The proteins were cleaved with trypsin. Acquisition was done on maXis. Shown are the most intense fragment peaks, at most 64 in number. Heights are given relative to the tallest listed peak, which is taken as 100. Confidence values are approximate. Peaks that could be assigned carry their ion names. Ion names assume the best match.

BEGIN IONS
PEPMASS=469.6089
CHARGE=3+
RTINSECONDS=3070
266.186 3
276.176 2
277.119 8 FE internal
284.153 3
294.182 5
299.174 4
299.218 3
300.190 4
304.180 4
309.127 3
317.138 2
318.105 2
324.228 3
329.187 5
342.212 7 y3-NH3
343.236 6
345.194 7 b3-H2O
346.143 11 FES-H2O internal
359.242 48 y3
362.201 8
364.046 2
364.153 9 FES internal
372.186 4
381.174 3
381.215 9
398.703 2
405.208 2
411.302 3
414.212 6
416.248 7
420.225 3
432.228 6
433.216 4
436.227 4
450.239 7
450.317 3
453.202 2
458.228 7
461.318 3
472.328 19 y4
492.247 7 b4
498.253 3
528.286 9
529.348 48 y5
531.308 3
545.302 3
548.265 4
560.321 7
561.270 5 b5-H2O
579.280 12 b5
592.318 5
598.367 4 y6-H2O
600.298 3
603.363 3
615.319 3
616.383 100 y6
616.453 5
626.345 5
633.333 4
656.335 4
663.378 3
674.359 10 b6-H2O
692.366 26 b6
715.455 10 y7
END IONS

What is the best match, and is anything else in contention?
SKFESLVSGLIAR, probability 99%

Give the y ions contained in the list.
y3, y4, y5, y6 and y7.

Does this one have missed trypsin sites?
1 missed, following K2.

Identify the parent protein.
Heat shock 70 kDa protein, mitochondrial (LOC123444460, M0WFD2), residues 348 to 360.